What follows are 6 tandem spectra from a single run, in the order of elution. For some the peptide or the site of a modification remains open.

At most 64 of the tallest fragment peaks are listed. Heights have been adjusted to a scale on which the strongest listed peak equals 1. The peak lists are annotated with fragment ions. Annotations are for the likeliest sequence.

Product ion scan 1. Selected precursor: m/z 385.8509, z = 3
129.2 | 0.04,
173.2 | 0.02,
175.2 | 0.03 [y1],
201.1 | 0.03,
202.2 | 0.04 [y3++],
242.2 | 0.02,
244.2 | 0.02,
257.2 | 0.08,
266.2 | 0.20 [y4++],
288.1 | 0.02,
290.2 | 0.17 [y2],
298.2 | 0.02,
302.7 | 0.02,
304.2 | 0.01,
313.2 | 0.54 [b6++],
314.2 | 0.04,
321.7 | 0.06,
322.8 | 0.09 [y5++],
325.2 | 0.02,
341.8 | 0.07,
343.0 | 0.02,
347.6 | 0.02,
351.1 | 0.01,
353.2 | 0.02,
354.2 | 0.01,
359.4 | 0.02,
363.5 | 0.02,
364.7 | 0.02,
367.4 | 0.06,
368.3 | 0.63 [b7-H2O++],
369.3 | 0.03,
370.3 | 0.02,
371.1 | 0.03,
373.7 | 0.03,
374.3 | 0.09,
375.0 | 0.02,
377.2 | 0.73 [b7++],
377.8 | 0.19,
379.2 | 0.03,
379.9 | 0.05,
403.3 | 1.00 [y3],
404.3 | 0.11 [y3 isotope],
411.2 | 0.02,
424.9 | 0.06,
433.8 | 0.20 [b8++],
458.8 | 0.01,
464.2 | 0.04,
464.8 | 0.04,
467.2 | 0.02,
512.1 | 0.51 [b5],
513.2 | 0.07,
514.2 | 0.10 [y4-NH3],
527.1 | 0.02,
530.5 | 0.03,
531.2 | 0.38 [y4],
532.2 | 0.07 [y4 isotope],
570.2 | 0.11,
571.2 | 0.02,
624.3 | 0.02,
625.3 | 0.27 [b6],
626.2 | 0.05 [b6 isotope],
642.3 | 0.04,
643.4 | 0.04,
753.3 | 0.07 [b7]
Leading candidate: HGDSDLQLDR (0.99)
Error: -0.6 ppm
Cleavages seen: 5 of 9
Cleavage: one end was not made by the enzyme
Order not shown by the fragments: H1-D5

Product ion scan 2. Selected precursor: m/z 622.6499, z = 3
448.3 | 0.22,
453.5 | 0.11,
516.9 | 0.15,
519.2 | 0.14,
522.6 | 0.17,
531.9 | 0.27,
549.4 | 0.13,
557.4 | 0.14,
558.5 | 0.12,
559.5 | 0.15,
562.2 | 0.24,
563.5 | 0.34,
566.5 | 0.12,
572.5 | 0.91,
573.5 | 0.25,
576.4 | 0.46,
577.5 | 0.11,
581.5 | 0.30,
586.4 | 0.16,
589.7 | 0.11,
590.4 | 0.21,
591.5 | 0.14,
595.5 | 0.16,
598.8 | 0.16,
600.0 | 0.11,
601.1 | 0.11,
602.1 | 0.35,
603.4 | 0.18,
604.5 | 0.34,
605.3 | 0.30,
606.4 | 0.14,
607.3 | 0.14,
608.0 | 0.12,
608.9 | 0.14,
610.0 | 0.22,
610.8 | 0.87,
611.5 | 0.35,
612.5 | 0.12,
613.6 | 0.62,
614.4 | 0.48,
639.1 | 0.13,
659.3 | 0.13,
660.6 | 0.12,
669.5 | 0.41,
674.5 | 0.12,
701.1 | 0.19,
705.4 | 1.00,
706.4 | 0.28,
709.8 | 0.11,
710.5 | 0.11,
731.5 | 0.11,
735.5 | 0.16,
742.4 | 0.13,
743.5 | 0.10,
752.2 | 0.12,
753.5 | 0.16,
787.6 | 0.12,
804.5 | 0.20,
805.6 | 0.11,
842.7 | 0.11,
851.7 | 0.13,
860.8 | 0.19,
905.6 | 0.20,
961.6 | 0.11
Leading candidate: not identified

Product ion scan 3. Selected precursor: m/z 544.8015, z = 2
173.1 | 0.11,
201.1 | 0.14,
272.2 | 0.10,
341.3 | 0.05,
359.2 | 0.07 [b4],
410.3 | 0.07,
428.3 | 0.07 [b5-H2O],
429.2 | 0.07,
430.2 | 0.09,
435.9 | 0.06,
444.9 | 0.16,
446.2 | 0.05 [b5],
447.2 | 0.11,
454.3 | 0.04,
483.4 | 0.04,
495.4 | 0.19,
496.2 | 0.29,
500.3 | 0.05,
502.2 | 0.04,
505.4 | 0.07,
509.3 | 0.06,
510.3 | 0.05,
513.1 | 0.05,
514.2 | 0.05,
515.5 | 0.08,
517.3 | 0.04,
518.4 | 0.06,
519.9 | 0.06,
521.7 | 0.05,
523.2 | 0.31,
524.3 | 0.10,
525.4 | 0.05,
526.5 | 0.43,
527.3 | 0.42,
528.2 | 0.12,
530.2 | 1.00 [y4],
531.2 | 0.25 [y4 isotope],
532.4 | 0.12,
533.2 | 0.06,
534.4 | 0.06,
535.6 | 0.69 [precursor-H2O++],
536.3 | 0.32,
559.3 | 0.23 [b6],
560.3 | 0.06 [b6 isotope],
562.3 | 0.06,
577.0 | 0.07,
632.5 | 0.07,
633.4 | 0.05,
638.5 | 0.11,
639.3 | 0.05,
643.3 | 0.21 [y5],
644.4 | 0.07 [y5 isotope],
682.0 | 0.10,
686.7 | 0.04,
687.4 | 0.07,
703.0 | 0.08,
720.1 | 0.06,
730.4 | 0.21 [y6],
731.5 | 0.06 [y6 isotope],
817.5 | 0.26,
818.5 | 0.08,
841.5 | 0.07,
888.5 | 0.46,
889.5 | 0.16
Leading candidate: EGTASLEIIR (0.45)

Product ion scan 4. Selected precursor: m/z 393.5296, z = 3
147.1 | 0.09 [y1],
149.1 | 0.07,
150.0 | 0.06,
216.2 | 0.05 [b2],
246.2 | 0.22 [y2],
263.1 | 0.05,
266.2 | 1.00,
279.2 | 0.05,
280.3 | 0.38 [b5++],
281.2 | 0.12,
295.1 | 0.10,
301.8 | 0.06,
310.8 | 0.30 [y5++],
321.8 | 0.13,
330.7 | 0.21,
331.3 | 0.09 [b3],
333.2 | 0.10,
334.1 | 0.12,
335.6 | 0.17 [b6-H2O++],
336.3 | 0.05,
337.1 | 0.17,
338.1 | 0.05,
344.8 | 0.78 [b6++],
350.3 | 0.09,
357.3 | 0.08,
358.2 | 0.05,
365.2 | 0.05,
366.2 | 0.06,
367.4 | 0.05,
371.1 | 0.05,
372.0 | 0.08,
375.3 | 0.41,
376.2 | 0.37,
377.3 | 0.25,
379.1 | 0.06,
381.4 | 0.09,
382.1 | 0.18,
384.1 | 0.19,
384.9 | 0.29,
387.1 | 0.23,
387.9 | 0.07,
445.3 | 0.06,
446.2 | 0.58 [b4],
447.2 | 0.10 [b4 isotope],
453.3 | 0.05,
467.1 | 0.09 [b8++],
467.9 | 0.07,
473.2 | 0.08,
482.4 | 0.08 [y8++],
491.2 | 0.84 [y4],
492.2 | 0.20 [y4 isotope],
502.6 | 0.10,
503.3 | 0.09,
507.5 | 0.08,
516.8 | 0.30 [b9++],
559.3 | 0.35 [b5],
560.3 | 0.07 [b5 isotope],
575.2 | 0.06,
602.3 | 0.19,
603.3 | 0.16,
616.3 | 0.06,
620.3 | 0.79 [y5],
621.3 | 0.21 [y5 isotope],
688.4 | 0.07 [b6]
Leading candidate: SKDDIENMVK (0.99)
Error: +1.8 ppm
Cleavages seen: 7 of 9
Cleavage: one end was not made by the enzyme
Order not shown by the fragments: S1-K2, N7-M8

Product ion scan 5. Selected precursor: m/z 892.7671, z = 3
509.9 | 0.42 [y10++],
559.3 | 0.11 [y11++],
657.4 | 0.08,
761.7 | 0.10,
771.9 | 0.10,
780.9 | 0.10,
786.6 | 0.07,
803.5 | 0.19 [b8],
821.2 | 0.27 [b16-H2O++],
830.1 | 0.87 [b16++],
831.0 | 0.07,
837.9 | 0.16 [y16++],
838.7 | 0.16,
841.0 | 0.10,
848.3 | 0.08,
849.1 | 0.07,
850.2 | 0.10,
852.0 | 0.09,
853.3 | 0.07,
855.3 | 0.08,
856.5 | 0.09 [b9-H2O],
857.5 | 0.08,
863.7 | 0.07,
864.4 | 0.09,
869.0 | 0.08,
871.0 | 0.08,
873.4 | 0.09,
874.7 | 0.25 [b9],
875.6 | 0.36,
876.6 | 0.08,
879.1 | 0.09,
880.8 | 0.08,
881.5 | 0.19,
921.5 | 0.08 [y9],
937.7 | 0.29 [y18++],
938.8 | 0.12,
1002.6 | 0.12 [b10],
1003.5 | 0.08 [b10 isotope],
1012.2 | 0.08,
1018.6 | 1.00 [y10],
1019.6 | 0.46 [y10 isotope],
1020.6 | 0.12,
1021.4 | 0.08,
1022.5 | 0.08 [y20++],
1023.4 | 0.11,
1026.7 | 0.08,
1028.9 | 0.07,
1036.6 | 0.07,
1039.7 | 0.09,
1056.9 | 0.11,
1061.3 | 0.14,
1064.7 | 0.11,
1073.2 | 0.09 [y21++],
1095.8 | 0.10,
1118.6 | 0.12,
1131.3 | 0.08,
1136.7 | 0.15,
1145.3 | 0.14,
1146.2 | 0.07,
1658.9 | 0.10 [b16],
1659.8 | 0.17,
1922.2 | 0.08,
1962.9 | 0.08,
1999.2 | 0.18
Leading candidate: SDITDTGLAQSNN(+0.98)LQVPSSSEPSSLK (0.35); SDITDTGLAQSNNLQ(+0.98)VPSSSEPSSLK (0.25); SDITDTGLAQSN(+0.98)NLQVPSSSEPSSLK (0.25)

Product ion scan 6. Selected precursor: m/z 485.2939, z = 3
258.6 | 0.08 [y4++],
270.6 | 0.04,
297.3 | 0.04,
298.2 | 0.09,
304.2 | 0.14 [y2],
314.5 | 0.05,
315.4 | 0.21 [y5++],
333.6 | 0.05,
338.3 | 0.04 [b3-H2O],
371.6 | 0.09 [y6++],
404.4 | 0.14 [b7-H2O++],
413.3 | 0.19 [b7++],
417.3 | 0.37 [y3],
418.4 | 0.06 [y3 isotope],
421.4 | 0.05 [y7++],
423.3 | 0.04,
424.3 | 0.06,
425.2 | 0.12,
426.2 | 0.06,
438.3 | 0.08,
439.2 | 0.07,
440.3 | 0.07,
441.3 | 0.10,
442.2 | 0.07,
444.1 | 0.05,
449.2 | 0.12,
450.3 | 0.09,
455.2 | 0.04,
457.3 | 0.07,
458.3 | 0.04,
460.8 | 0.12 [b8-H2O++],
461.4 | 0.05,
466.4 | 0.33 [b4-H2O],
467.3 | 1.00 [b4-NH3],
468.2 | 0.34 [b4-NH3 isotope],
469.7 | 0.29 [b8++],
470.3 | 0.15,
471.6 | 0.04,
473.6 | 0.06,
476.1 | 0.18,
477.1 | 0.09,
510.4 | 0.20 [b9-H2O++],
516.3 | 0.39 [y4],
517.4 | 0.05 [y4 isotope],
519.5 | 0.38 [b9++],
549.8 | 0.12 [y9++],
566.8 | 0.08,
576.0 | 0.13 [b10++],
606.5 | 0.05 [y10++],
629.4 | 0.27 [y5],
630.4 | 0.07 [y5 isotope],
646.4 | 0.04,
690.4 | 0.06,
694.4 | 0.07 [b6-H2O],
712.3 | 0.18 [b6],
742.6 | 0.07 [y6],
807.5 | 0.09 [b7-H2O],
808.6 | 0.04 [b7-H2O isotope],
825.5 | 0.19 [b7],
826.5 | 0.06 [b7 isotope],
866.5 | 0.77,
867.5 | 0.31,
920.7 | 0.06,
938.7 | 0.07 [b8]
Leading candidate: ELLQEVIIVLER (0.99)
Error: +3.2 ppm
Cleavages seen: 8 of 11
Cleavage: one end was not made by the enzyme
Order not shown by the fragments: E1-L2, Q4-E5, E11-R12

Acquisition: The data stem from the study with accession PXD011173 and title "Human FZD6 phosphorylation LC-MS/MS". The sample is from Homo sapiens. The study examines phosphorylation of the WNT receptor FZD6 in human cells. HEK293 cells overexpressing FZD6-GFP were treated for 30 min with control, WNT-3A or WNT-5A conditioned medium, FZD6 was pulled down and phosphopeptides were analysed by LC-MS/MS. Recorded for this sample: strain: HEK293; material: cells; genotype: overexpression of FZD6-GFP; treatment: WNT-3A conditioned medium; time: 30 min; medium: DMEM with L cell conditioned medium 1:4; extract: anti-GFP pull-down, TiO2 phosphopeptide enrichment. The proteins underwent trypsin digestion. The spectra come from LTQ Orbitrap Velos, and fragmentation was by CID. The fragment scans are low resolution (about ±0.5 m/z).